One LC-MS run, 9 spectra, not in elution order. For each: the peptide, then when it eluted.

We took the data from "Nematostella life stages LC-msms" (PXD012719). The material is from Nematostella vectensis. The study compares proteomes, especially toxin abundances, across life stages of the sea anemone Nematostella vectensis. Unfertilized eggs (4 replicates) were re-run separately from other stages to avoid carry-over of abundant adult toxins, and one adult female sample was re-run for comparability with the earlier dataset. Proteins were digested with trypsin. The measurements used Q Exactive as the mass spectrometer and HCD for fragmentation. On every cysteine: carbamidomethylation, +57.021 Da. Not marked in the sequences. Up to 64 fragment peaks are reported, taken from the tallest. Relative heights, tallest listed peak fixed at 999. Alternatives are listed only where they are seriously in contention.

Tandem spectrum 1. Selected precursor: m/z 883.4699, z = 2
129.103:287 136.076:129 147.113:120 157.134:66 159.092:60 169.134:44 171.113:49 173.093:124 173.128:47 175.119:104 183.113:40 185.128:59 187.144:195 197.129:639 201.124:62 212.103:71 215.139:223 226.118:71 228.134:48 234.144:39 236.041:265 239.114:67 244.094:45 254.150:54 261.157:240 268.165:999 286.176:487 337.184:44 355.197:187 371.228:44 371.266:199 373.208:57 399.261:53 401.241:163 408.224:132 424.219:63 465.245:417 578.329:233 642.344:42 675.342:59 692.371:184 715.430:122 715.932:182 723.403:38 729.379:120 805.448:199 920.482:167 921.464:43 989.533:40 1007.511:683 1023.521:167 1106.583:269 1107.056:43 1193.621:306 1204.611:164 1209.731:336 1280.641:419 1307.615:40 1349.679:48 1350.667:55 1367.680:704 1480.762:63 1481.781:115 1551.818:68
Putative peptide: ITALSSSVSDLNLGFNK
Estimated confidence: 0.99
Not ruled out: none in contention
Assigned peaks:
* 147.113 = y1
* 261.157 = y2
* 408.224 = y3
* 465.245 = y4
* 578.329 = y5
* 692.371 = y6
* 805.448 = y7
* 920.482 = y8
* 1007.511 = y9
* 1106.583 = y10
* 1193.621 = y11
* 1280.641 = y12
* 1367.680 = y13
* 1480.762 = y14
* 1551.818 = y15
* 215.139 = b2
* 286.176 = b3
* 399.261 = b4
* 129.103 = y1-H2O
* 675.342 = y6-NH3
* 1349.679 = y13-H2O
* 1350.667 = y13-NH3
* 197.129 = b2-H2O
* 268.165 = b3-H2O
* 642.344 = b7-H2O
* 187.144 = a2
* 371.266 = a4
* 157.134 = internal-AL-CO
* 171.113 = internal-LG
* 173.093 = internal-TA
* 173.128 = internal-LS-CO
* 183.113 = internal-LS-H2O
* 185.128 = internal-AL
* 201.124 = internal-LS
* 228.134 = internal-LN
* 373.208 = internal-TALS
tR = 104.9 min

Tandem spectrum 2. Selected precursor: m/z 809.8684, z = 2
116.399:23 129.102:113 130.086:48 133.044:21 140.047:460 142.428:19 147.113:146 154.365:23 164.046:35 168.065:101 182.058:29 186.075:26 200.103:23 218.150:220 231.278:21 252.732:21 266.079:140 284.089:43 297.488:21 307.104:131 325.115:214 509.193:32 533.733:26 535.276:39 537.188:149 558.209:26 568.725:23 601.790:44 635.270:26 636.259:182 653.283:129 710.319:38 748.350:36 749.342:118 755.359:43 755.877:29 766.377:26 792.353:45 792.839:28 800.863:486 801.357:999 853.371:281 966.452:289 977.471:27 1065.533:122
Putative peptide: QAGCHVIGTCSTEAK
Estimated confidence: 0.99
Not ruled out: none in contention
Assigned peaks:
* 147.113 = y1
* 218.150 = y2
* 535.276 = y5
* 853.371 = y8
* 966.452 = y9
* 1065.533 = y10
* 601.790 = y11^2
* 710.319 = y13^2
* 200.103 = b2
* 653.283 = b6
* 766.377 = b7
* 129.102 = y1-H2O
* 130.086 = y1-NH3
* 537.188 = b5-NH3
* 635.270 = b6-H2O
* 636.259 = b6-NH3
* 748.350 = b7-H2O
* 749.342 = b7-NH3
* 533.733 = b10-H2O^2
* 800.863 = parent-H2O^2
* 801.357 = parent-NH3^2
* 133.044 = C(cam) immonium
tR = 46.6 min

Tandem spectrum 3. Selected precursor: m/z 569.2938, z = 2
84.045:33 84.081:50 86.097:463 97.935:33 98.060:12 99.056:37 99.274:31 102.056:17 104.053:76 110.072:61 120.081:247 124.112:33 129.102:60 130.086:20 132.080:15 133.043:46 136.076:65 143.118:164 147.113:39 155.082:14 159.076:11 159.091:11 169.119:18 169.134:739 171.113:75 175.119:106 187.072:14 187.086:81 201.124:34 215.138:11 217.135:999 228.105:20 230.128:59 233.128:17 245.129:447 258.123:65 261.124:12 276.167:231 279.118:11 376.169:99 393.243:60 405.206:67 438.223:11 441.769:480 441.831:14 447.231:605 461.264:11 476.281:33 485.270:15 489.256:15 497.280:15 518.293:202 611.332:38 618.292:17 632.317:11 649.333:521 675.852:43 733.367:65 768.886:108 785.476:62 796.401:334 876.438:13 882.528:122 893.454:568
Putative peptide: LMPFMLETR
Estimated confidence: 0.99
Not ruled out: none in contention
Assigned peaks:
* 175.119 = y1
* 276.167 = y2
* 405.206 = y3
* 518.293 = y4
* 649.333 = y5
* 796.401 = y6
* 893.454 = y7
* 447.231 = y7^2
* 245.129 = b2
* 489.256 = b4
* 733.367 = b6
* 876.438 = y7-NH3
* 438.223 = y7-H2O^2
* 217.135 = a2
* 279.118 = internal-FM
* 376.169 = internal-MPF
* 618.292 = internal-PFMLE
* 84.045 = E-H2O immonium
* 86.097 = L/I immonium
* 102.056 = E immonium
* 104.053 = M immonium
* 120.081 = F immonium
tR = 99.7 min

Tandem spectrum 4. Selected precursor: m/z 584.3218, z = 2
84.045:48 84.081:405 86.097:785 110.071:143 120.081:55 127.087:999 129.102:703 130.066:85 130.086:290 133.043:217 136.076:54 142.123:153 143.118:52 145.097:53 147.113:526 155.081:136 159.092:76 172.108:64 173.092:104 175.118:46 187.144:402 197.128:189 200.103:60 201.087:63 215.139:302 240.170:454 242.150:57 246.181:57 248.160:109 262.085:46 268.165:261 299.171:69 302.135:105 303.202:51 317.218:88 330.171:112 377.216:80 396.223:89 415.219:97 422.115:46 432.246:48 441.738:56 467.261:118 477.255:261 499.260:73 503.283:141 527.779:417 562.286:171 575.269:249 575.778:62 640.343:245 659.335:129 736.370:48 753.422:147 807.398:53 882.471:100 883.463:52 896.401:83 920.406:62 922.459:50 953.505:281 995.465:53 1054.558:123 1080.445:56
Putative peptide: ITAELHADAVK
Estimated confidence: 0.99
Not ruled out: none in contention
Assigned peaks:
* 147.113 = y1
* 246.181 = y2
* 317.218 = y3
* 432.246 = y4
* 503.283 = y5
* 640.343 = y6
* 753.422 = y7
* 377.216 = y7^2
* 882.471 = y8
* 441.738 = y8^2
* 953.505 = y9
* 477.255 = y9^2
* 1054.558 = y10
* 527.779 = y10^2
* 215.139 = b2
* 415.219 = b4
* 922.459 = b9
* 129.102 = y1-H2O
* 130.086 = y1-NH3
* 197.128 = b2-H2O
* 268.165 = b3-H2O
* 187.144 = a2
* 145.097 = internal-TA-CO
* 155.081 = internal-TA-H2O
* 173.092 = internal-TA
* 201.087 = internal-AE
* 302.135 = internal-TAE
* 84.045 = E-H2O immonium
* 84.081 = K-NH3 immonium
* 86.097 = L/I immonium
* 110.071 = H immonium
tR = 50.4 min

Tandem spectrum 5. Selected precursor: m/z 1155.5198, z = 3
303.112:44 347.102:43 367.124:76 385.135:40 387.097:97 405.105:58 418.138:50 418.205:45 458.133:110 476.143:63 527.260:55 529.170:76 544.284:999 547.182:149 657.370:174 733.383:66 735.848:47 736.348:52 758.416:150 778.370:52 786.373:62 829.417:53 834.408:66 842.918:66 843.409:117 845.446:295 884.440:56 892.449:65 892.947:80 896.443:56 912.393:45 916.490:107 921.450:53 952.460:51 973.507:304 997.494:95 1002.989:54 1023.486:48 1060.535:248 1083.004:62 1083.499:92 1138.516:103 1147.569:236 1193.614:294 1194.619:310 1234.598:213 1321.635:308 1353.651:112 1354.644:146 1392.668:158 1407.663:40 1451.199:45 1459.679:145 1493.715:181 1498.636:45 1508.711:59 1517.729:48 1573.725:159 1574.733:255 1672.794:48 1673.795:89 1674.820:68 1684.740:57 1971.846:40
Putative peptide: EDCAAPLGMTDHSIADSSITASSSSGASTLPSQGR
Estimated confidence: 0.99
Not ruled out: none in contention
Assigned peaks:
* 544.284 = y5
* 657.370 = y6
* 758.416 = y7
* 845.446 = y8
* 916.490 = y9
* 973.507 = y10
* 1060.535 = y11
* 1147.569 = y12
* 1234.598 = y13
* 1321.635 = y14
* 1392.668 = y15
* 1493.715 = y16
* 1354.644 = y28^2
* 1459.679 = y30^2
* 405.105 = b3
* 476.143 = b4
* 547.182 = b5
* 1498.636 = b14
* 1971.846 = b19
* 527.260 = y5-NH3
* 1451.199 = y30-NH3^2
* 387.097 = b3-H2O
* 458.133 = b4-H2O
* 529.170 = b5-H2O
* 303.112 = internal-CAA
* 347.102 = internal-DCA
* 418.138 = internal-DCAA
tR = 86.9 min

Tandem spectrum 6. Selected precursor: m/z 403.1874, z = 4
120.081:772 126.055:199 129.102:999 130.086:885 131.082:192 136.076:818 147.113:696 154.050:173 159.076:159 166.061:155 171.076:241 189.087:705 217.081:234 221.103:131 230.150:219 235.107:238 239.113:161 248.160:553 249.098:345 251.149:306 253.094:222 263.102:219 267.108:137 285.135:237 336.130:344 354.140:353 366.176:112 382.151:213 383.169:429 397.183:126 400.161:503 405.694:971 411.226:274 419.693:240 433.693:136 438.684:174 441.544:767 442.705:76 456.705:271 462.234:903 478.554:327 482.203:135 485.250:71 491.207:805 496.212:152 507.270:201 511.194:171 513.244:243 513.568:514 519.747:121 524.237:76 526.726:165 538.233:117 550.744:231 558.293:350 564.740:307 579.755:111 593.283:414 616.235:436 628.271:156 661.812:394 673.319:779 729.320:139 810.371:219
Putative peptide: ASEHFDLHDFYTK
Estimated confidence: 0.99
Not ruled out: none in contention
Assigned peaks:
* 147.113 = y1
* 248.160 = y2
* 411.226 = y3
* 558.293 = y4
* 673.319 = y5
* 810.371 = y6
* 405.694 = y6^2
* 462.234 = y7^2
* 519.747 = y8^2
* 593.283 = y9^2
* 661.812 = y10^2
* 441.544 = y10^3
* 513.568 = y12^3
* 159.076 = b2
* 526.726 = b9^2
* 129.102 = y1-H2O
* 130.086 = y1-NH3
* 230.150 = y2-H2O
* 397.183 = y6-NH3^2
* 131.082 = a2
* 189.087 = internal-SE-CO
* 217.081 = internal-SE
* 235.107 = internal-FD-CO
* 239.113 = internal-EH-CO
* 249.098 = internal-EH-H2O
* 251.149 = internal-LH
* 253.094 = internal-HD
* 263.102 = internal-FD
* 267.108 = internal-EH
* 285.135 = internal-HF
* 336.130 = internal-SEH-H2O
* 354.140 = internal-SEH
* 366.176 = internal-DLH
* 400.161 = internal-HFD
* 513.244 = internal-HFDL
* 120.081 = F immonium
* 136.076 = Y immonium
tR = 72.2 min

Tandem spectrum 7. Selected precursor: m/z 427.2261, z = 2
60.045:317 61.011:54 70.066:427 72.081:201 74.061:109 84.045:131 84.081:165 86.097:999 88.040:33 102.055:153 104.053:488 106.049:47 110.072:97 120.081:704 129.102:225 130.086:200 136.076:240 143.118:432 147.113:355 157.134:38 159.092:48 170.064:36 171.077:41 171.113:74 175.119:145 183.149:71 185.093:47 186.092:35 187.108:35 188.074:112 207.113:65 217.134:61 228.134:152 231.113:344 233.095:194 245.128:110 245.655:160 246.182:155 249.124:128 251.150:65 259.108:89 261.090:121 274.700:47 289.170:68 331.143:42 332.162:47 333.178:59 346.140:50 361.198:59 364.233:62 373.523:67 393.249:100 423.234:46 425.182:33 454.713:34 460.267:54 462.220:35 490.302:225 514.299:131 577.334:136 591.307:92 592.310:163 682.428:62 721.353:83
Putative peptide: EFSPFVK
Estimated confidence: 0.99
Not ruled out: none in contention
Assigned peaks:
* 147.113 = y1
* 246.182 = y2
* 393.249 = y3
* 490.302 = y4
* 245.655 = y4^2
* 577.334 = y5
* 289.170 = y5^2
* 129.102 = y1-H2O
* 130.086 = y1-NH3
* 259.108 = b2-H2O
* 346.140 = b3-H2O
* 102.055 = a1
* 249.124 = a2
* 332.162 = internal-FSP
* 60.045 = S immonium
* 70.066 = P immonium
* 72.081 = V immonium
* 84.045 = E-H2O immonium
* 84.081 = K-NH3 immonium
* 120.081 = F immonium
tR = 71.5 min

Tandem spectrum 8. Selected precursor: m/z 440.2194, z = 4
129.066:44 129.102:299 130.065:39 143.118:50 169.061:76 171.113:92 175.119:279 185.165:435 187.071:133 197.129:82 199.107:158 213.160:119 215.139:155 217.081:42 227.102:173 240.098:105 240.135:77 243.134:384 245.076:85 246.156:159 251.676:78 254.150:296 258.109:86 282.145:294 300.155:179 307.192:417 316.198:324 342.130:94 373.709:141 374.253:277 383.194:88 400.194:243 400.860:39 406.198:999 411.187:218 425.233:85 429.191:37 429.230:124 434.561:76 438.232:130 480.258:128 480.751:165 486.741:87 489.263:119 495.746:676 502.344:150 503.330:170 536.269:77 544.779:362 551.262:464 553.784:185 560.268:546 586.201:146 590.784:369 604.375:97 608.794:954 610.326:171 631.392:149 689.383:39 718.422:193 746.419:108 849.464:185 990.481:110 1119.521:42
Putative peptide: EGLELPEDEDEKKAR
Estimated confidence: 0.99
Not ruled out: none in contention
Assigned peaks:
* 175.119 = y1
* 246.156 = y2
* 374.253 = y3
* 502.344 = y4
* 251.676 = y4^2
* 631.392 = y5
* 316.198 = y5^2
* 746.419 = y6
* 373.709 = y6^2
* 438.232 = y7^2
* 990.481 = y8
* 495.746 = y8^2
* 1119.521 = y9
* 560.268 = y9^2
* 608.794 = y10^2
* 406.198 = y10^3
* 187.071 = b2
* 300.155 = b3
* 307.192 = y5-H2O^2
* 429.230 = y7-H2O^2
* 486.741 = y8-H2O^2
* 551.262 = y9-H2O^2
* 169.061 = b2-H2O
* 282.145 = b3-H2O
* 411.187 = b4-H2O
* 143.118 = internal-GL-CO
* 171.113 = internal-GL
* 199.107 = internal-PE-CO
* 215.139 = internal-LE-CO
* 217.081 = internal-ED-CO
* 227.102 = internal-PE
* 243.134 = internal-LE
* 245.076 = internal-ED
* 342.130 = internal-PED
* 586.201 = internal-PEDED
tR = 51.8 min

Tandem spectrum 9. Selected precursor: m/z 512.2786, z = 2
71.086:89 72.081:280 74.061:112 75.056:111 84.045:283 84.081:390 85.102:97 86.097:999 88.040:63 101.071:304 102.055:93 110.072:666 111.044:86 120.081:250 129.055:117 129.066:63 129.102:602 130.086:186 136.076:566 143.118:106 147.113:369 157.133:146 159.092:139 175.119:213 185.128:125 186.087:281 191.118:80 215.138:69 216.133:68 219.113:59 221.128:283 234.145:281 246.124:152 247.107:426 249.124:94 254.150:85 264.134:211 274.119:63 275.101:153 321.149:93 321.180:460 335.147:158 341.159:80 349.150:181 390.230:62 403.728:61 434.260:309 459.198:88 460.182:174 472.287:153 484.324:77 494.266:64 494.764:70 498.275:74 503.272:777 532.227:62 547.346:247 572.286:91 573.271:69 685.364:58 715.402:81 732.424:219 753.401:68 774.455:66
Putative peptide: QYGQILSSK
Estimated confidence: 0.99
Not ruled out: none in contention
Assigned peaks:
* 147.113 = y1
* 234.145 = y2
* 321.180 = y3
* 434.260 = y4
* 547.346 = y5
* 732.424 = y7
* 349.150 = b3
* 129.102 = y1-H2O
* 130.086 = y1-NH3
* 216.133 = y2-H2O
* 715.402 = y7-NH3
* 274.119 = b2-H2O
* 275.101 = b2-NH3
* 459.198 = b4-H2O
* 460.182 = b4-NH3
* 572.286 = b5-H2O
* 573.271 = b5-NH3
* 685.364 = b6-H2O
* 101.071 = a1
* 264.134 = a2
* 503.272 = parent-H2O^2
* 186.087 = internal-GQ
* 84.045 = Q-NH3 immonium
* 84.081 = K-NH3 immonium
* 86.097 = L/I immonium
* 136.076 = Y immonium
tR = 53.1 min